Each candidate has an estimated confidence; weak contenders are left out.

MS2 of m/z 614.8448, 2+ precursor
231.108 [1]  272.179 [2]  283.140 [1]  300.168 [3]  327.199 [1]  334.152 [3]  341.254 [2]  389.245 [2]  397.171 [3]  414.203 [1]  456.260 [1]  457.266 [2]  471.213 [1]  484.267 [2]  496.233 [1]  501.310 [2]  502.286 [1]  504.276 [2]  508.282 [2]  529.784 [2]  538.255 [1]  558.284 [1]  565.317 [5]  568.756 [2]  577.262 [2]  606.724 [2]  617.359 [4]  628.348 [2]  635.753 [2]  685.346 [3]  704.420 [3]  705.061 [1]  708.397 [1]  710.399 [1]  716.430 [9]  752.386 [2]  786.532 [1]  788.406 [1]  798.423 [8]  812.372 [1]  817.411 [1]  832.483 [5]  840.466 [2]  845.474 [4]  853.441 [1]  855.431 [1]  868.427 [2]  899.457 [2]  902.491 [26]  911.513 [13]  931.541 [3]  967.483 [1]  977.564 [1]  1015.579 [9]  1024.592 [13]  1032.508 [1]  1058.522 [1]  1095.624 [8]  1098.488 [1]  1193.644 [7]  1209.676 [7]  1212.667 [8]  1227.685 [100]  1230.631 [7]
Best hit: VNIGEVLDK[hydroxyisobutyryl]R, highly likely
Mods: hydroxyisobutyrylation on K9
Formula: C53H93N15O18
Mass error: -5.9 ppm
Intensity explained: 20%
Cleavages seen: 8 of 9
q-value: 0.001
Order not shown by the fragments: K9-R10
Assignments:
231.108 [1](?)  272.179 [2](?)  283.140 [1](?)  300.168 [3](?)  327.199 [1](b3)  334.152 [3](?)  341.254 [2](?)  389.245 [2](y2)  397.171 [3](?)  414.203 [1](?)  456.260 [1](?)  457.266 [2](?)  471.213 [1](?)  484.267 [2](?)  496.233 [1](b5-NH3)  501.310 [2](?)  502.286 [1](?)  504.276 [2](y3)  508.282 [2](?)  529.784 [2](?)  538.255 [1](?)  558.284 [1](?)  565.317 [5](y9++)  568.756 [2](?)  577.262 [2](?)  606.724 [2](?)  617.359 [4](y4)  628.348 [2](?)  635.753 [2](?)  685.346 [3](?)  704.420 [3](?)  705.061 [1](?)  708.397 [1](b7-NH3)  710.399 [1](?)  716.430 [9](y5)  752.386 [2](?)  786.532 [1](?)  788.406 [1](?)  798.423 [8](?)  812.372 [1](?)  817.411 [1](?)  832.483 [5](?)  840.466 [2](?)  845.474 [4](y6)  853.441 [1](?)  855.431 [1](?)  868.427 [2](?)  899.457 [2](?)  902.491 [26](y7)  911.513 [13](?)  931.541 [3](?)  967.483 [1](?)  977.564 [1](?)  1015.579 [9](y8)  1024.592 [13](?)  1032.508 [1](?)  1058.522 [1](?)  1095.624 [8](?)  1098.488 [1](?)  1193.644 [7](?)  1209.676 [7](?)  1212.667 [8](?)  1227.685 [100](?)  1230.631 [7](?)

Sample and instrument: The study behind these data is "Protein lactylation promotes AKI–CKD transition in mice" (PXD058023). The sample derives from Mus musculus. The sample: material: kidney. Protease: trypsin. The mass spectrometer was timsTOF Pro. Processing: isotope clusters collapsed and converted to charge 1; other peaks left as measured.